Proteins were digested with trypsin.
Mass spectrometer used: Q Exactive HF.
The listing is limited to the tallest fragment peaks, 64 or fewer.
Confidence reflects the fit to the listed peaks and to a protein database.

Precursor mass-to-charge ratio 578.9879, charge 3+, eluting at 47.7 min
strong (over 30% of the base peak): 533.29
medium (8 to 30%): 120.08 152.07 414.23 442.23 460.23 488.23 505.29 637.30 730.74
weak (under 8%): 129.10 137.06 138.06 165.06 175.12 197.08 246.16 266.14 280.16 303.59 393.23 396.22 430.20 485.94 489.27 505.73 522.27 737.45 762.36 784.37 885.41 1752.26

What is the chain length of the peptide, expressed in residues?
It contains 15 residues.

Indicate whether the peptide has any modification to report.
No, there is none to report.

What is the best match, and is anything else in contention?
LGLKDPLLTFDEFAR
How sure: 99%

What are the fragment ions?
y1 at 175.12; y2 at 246.16; y3 at 393.23; y4 at 522.27; y5 at 637.30; y6 at 784.37; y7 at 885.41; b7 at 737.45; immonium F at 120.08

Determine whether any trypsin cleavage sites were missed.
1, C-terminal to K4.

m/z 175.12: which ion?
That's y1 at m/z 175.12, in other words the last residue (R), charge 1+.

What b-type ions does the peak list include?
b7.